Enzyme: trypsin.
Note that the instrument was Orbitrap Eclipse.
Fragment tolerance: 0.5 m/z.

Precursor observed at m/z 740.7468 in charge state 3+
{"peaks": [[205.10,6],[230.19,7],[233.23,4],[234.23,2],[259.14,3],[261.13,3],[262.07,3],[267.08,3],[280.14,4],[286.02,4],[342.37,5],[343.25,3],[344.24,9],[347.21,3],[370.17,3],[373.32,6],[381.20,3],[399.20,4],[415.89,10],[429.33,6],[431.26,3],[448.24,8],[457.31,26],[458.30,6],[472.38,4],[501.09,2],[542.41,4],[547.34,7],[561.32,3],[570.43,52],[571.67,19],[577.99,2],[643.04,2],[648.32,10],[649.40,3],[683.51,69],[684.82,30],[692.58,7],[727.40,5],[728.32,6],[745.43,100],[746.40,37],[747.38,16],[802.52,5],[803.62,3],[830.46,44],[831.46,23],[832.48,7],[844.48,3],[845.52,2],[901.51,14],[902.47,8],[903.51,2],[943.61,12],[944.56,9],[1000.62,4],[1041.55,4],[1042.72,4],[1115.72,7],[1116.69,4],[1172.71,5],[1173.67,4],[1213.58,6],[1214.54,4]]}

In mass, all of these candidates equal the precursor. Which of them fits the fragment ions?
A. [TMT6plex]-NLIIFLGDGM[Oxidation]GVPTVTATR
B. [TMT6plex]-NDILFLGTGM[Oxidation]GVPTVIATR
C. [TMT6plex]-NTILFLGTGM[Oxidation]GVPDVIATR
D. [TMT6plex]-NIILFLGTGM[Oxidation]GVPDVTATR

Option: A; peptide: [TMT6plex]-NLIIFLGDGM[Oxidation]GVPTVTATR. Totals of matched b and y ions: 17 for A, 6 for B, 5 for C and 12 for D.

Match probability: 0.99
Explained peaks:
m/z 347.21: y3
m/z 448.24: y4
m/z 547.34: y5
m/z 648.32: y6
m/z 745.43: y7
m/z 373.32: y7++
m/z 844.48: y8
m/z 901.51: y9
m/z 344.24: b1
m/z 457.31: b2
m/z 570.43: b3
m/z 683.51: b4
m/z 830.46: b5
m/z 415.89: b5++
m/z 943.61: b6
m/z 1000.62: b7
m/z 1115.72: b8
m/z 1172.71: b9
m/z 259.14: y2-NH3
m/z 431.26: y4-NH3
m/z 727.40: y7-H2O
m/z 429.33: a2
m/z 542.41: a3
m/z 802.52: a5
m/z 458.30: b2 isotope
m/z 649.40: y6 isotope
m/z 746.40: y7 isotope
m/z 831.46: b5 isotope
m/z 902.47: y9 isotope
m/z 944.56: b6 isotope
m/z 1116.69: b8 isotope
m/z 1173.67: b9 isotope